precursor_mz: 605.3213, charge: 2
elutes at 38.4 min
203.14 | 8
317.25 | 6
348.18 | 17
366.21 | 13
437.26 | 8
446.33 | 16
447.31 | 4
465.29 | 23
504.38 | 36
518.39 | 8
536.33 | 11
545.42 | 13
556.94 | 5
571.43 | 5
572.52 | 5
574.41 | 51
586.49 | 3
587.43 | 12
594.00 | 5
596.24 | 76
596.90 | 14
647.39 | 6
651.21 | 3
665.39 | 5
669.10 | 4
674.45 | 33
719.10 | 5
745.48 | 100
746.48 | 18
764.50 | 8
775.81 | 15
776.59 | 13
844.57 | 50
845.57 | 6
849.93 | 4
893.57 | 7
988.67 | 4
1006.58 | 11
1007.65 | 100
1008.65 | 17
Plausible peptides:
#1 TTYVAEVELGK - 99%
Modified residues: none | Formula: C54H88N12O19 | Precursor mass error: -0.7 ppm | Intensity explained: 78% | Measured neutral mass: 1208.628 Da | Order taken from the database: G10-K11
Fragment annotation: 203.14 = b2, 317.25 = y3, 348.18 = b3-H2O, 366.21 = b3, 437.26 = a4, 446.33 = y4, 465.29 = b4, 504.38 = y9²⁺, 518.39 = b5-H2O, 536.33 = b5, 545.42 = y5, 596.24 = parent-H2O²⁺, 647.39 = b6-H2O, 665.39 = b6, 674.45 = y6, 745.48 = y7, 764.50 = b7, 844.57 = y8, 845.57 = y8 13C, 893.57 = b8, 988.67 = b9-H2O, 1006.58 = b9, 1007.65 = y9, 1008.65 = y9 13C

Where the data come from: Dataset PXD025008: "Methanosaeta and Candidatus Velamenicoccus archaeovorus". Protease for the digest: trypsin. Instrument: LTQ Orbitrap Velos, CID. Fragment tolerance: 0.5 m/z.